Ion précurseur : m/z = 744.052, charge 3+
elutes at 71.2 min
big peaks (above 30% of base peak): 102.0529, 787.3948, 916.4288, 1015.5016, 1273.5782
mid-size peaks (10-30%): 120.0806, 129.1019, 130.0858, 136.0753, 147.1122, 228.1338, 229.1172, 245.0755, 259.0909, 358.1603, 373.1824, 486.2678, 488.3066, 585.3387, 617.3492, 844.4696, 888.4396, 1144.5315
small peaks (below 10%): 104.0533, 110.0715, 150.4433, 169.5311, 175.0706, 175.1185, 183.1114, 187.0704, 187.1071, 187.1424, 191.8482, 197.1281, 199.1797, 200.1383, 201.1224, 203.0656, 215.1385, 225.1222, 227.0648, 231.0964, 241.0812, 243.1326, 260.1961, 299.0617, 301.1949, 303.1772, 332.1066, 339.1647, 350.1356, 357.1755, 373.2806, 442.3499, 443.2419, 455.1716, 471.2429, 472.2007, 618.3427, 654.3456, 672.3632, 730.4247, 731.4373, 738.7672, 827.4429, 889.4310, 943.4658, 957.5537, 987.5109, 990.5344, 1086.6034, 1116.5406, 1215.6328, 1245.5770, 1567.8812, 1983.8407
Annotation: y1 +K (147.11); y2 +I (260.20); y3 +L (373.28); y3++ (187.14); y4 +D (488.31); y5 +E (617.35); y6 +I (730.42); y7 +N (844.47); y8 +I (957.55); y9 +E (1086.60); y10 +E (1215.63); b3 +RTD (373.18); b4 +I (486.27); b5 +V (585.34); b6 +S (672.36); b7 +D (787.39); b8 +E (916.43); b9 +V (1015.50); b10 +E (1144.53); b11 +E (1273.58); y1-H2O (129.10); y1-NH3 (130.09); y7-NH3 (827.44); b6-H2O (654.35); a8 (888.44); a9 (987.51); int. SD-CO (175.07); int. VS (187.11); int. IN-CO (200.14); int. DI-CO (201.12); int. SD (203.07); int. EI-CO (215.14); int. EI-H2O (225.12); int. DE-H2O (227.06); int. IN (228.13); int. DI (229.12); int. EE-CO (231.10); int. EE-H2O (241.08); int. EI (243.13); int. DE (245.08); int. EE (259.09); int. SDE (332.11); int. EIN-H2O (339.16); int. EIN (357.18); int. EVE (358.16); int. VEEI (471.24); int. NIED (472.20)
Top candidate: RTDIVSDEVEEINIEDLIK
Estimated probability: 0.99
Alternatives: none close
PTMs: none | Chemical formula: C95H160N24O37 | Explained intensity: 78% | Backbone bonds with an ion: 16 of 18 | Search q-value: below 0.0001 | Protein match: DNA gyrase subunit A (gyrA, A0AA87NPH2) | Position in protein: 488-506

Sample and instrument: Recorded for this sample: material: cell pellet. Enzyme: trypsin. Instrument = Q Exactive.